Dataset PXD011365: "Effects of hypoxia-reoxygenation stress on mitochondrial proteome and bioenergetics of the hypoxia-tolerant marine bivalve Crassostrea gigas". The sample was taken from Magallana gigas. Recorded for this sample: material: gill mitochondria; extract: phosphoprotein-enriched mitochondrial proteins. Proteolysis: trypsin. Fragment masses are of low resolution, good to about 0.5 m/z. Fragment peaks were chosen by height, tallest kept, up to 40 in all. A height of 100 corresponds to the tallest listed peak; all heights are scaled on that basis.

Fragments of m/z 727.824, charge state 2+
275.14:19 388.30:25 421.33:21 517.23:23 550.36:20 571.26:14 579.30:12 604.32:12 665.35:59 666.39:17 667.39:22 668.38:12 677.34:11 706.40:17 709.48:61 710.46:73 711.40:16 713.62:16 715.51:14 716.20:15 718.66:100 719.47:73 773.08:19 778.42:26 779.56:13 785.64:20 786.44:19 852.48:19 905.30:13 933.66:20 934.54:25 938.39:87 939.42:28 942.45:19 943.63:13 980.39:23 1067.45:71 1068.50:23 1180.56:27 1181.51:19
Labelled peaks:
421.33,y3
550.36,y4
665.35,y5
778.42,y6
938.39,y7
1067.45,y8
1180.56,y9
275.14,b2
388.30,b3
517.23,b4
677.34,b5
905.30,b7
1181.51,b9
718.66,parent-H2O^2
666.39,y5 iso1
779.56,y6 iso1
939.42,y7 iso1
1068.50,y8 iso1
First choice: C(+57.02)NLEC(+57.02)IDEFVR
Confidence: very high, 99%
Modifications: carbamidomethylation on C1 and carbamidomethylation on C5 | Explained intensity: 53% | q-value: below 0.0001 | Protein: CABIT domain-containing protein (A0A8W8IG18) | Location: 242-252 | Neutral mass: 1453.633 Da | Residues whose order the peaks leave open: C1-N2, V10-R11